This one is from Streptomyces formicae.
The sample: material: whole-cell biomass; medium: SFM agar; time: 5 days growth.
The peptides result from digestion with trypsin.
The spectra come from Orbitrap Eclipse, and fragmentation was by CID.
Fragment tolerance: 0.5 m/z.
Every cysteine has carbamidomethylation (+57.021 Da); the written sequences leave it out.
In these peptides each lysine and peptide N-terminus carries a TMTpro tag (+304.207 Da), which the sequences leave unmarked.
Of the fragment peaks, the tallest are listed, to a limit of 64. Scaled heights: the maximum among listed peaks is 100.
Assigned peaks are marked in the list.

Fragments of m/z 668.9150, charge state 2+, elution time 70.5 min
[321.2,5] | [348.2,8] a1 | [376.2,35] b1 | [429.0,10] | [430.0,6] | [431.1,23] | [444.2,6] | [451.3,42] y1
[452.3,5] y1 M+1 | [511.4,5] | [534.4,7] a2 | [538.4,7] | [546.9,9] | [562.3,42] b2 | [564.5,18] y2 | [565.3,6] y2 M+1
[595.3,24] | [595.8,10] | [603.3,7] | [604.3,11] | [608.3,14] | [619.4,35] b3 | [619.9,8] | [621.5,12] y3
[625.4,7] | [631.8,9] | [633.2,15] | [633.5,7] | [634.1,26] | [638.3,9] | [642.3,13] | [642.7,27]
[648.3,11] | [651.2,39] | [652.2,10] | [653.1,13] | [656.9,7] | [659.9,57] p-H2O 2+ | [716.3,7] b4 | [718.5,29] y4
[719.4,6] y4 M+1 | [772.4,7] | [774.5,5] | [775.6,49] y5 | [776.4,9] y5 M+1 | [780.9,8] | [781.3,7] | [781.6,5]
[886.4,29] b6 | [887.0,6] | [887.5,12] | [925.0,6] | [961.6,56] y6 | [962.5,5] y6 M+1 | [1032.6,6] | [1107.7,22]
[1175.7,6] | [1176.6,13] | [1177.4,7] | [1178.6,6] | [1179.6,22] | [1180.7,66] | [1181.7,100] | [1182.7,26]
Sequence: AWGPGLK - 99%
PTMs: only the fixed ones; Precursor error: -0.4 ppm; Intensity explained: 41%; Bond coverage: 6 of 6; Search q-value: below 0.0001; Measured neutral mass: 1335.815 Da